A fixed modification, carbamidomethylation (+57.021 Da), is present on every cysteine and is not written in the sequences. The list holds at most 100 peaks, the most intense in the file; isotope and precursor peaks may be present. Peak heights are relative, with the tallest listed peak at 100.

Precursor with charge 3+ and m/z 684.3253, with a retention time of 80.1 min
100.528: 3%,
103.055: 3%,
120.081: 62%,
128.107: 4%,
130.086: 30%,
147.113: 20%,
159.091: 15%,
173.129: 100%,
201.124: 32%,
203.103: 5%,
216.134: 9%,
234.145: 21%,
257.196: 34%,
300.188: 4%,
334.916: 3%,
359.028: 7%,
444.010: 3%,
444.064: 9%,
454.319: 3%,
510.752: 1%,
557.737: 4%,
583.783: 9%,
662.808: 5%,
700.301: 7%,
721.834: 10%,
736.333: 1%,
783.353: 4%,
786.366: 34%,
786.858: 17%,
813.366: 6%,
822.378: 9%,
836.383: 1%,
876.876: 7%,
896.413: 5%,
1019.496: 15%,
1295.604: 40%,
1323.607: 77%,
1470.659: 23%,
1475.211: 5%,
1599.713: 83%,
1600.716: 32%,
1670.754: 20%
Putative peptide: SIVWNGPVGVFEFEAFSK and a calcium ion in place of two protons (+37.947 Da), position not fixed by the fragments
Estimated confidence: very likely
Runners-up: none
Interpreted peaks:
mz,ion
120.081,imm. F
130.086,y1-NH3
147.113,y1
159.091,imm. W
173.129,a2
201.124,b2
216.134,y2-H2O
234.145,y2
300.188,b3
783.353,y14²⁺
1295.604,a12
1323.607,b12
1470.659,b13
1599.713,b14
1600.716,b14 M+1
1670.754,b15

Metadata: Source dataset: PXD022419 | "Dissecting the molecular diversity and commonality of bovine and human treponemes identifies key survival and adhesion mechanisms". Sample conditions: material: cell pellet. The proteins were cleaved with trypsin. Data acquired on Q Exactive.